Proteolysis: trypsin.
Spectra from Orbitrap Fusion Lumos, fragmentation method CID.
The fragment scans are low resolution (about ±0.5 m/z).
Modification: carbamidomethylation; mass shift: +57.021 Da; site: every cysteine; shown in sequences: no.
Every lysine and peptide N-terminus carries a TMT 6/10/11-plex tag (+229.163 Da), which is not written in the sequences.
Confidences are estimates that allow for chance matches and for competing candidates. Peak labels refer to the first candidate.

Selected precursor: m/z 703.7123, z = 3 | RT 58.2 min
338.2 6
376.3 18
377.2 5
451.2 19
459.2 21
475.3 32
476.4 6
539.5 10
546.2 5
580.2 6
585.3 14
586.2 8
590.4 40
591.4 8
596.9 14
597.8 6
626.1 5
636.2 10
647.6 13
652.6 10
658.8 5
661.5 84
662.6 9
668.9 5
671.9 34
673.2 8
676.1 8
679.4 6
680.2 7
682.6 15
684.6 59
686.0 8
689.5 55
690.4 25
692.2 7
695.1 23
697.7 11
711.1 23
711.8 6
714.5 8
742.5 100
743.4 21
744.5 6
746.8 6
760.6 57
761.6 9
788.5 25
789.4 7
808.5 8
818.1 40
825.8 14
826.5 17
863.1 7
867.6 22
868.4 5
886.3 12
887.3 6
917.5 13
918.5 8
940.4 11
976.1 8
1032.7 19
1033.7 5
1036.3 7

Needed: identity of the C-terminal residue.
K, that is, lysine.

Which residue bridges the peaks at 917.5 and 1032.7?
Gap: 115.2 | Match: aspartate (D) | Residue mass: 115.0

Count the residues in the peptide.
The peptide is 15 residues long.

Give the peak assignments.
376.3 → y1
475.3 → y2
590.4 → y3
689.5 → y4
788.5 → y5
917.5 → y6
1032.7 → y7
585.3 → y8^2+
636.2 → y9^2+
684.6 → y10^2+
825.8 → y13^2+
459.2 → b2
546.2 → b3
742.5 → b5
940.4 → b7
539.5 → b8^2+
596.9 → b9^2+
661.5 → b10^2+
711.1 → b11^2+
760.6 → b12^2+
818.1 → b13^2+
867.6 → b14^2+
652.6 → b10-18^2+
697.7 → p-18^3+
377.2 → y1 13C
476.4 → y2 13C
591.4 → y3 13C
690.4 → y4 13C
743.4 → b5 13C
789.4 → y5 13C
918.5 → y6 13C
1033.7 → y7 13C

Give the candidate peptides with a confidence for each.
NDSPVPTHDEVVDVK
Reliability: very high, 99%

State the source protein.
Exophilin-5 (EXPH5, Q8NEV8), residues 946 to 960.

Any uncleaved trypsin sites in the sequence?
The peptide contains none.

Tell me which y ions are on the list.
y1, y2, y3, y4, y5, y6, y7, y8, y9, y10 and y13.

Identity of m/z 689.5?
m/z 689.5, ion y4, the last 4 residues (VDVK), charge 1+.